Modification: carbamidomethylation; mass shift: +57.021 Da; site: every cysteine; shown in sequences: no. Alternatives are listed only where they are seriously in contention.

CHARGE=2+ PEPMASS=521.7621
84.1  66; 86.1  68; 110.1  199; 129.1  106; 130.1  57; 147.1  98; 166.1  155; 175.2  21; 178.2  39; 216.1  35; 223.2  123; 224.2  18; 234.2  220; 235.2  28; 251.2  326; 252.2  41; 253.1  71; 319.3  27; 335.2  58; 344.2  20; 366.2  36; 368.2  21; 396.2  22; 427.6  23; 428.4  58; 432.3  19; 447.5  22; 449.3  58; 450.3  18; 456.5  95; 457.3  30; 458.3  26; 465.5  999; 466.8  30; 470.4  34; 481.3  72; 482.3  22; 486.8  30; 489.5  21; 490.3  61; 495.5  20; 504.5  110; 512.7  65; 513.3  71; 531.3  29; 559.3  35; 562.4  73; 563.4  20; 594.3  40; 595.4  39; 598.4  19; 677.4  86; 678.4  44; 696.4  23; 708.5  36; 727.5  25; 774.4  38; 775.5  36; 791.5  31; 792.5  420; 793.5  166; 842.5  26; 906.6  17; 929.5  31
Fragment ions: 110.1: imm(H), 129.1: y1-H2O, 147.1: y1, 223.2: a2, 234.2: y2, 251.2: b2, 335.2: y3, 366.2: b3, 432.3: y4-NH3, 449.3: y4, 450.3: y4 13C, 456.5: y8-H2O(2+), 465.5: y8(2+), 481.3: b4, 482.3: b4 13C, 562.4: y5, 563.4: y5 13C, 594.3: b5, 677.4: y6, 678.4: y6 13C, 708.5: b6, 774.4: y7-H2O, 792.5: y7, 793.5: y7 13C, 929.5: y8
Proposed peptide: LHDDINTSK
Probability correct: 0.99
Calculated mass: 1041.5091 Da
Error: +0.5 ppm
Intensity explained: 68%
Backbone bonds with an ion: 8 of 8
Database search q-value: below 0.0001
Protein: Alveolin domain containing intermediate filament IMC7 (IMC7, S8GJM7)
Species: Toxoplasma gondii
Precursor neutral mass: 1041.510 Da
Residues the ladder does not order: none

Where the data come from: Source organism: Toxoplasma gondii. Peptides were generated by digestion with trypsin. Acquisition was done on Orbitrap Eclipse. Expect fragment mass errors of up to 0.5 m/z.